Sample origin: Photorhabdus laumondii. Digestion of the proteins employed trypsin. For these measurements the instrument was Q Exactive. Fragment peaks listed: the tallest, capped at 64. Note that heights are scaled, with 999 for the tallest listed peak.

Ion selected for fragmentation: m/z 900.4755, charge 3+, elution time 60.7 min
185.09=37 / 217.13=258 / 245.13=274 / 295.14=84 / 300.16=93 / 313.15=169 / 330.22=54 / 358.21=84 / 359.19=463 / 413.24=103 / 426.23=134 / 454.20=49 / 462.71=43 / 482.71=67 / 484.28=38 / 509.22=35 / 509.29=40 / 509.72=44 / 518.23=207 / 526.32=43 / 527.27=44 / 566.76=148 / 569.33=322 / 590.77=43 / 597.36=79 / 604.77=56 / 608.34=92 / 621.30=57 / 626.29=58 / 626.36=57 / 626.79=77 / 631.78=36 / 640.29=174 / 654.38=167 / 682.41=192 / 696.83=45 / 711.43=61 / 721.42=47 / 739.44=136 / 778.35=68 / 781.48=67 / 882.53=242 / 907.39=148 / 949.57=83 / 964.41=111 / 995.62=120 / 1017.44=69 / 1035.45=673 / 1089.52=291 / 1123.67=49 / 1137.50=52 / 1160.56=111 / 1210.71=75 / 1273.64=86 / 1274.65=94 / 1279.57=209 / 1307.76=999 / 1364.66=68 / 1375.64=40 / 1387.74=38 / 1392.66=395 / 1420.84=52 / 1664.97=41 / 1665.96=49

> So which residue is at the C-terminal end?
Lysine [K].

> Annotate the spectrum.
359.19	y3
569.33	y5
682.41	y6
781.48	y7
882.53	y8
995.62	y9
1123.67	y10
1210.71	y11
1307.76	y12
654.38	y12^2
1420.84	y13
1664.97	y15
778.35	b8
907.39	b9
454.20	b9^2
1035.45	b10
518.23	b10^2
566.76	b11^2
1279.57	b12
640.29	b12^2
1392.66	b13
696.83	b13^2
1017.44	b10-18
509.22	b10-18^2
509.72	b10-17^2
631.78	b12-17^2
1375.64	b13-17
1364.66	a13
185.09	int(PS)
217.13	int(PF-28)
245.13	int(PF)
295.14	int(PSQ-18)
313.15	int(PSQ)
358.21	int(PFI)
426.23	int(IPSQ)
626.36	int(PSQITV)
1665.96	y15 isotope

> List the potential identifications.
{"APAHTGNEEQPFIPSQITVLPIPDK": 0.99}

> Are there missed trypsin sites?
No, none.

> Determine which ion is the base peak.
m/z 1307.76 is y12: the last 12 residues (PSQITVLPIPDK), charge 1+.

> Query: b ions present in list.
b8, b9, b10, b11, b12 and b13.

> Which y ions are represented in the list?
y3, y5, y6, y7, y8, y9, y10, y11, y12, y13 and y15.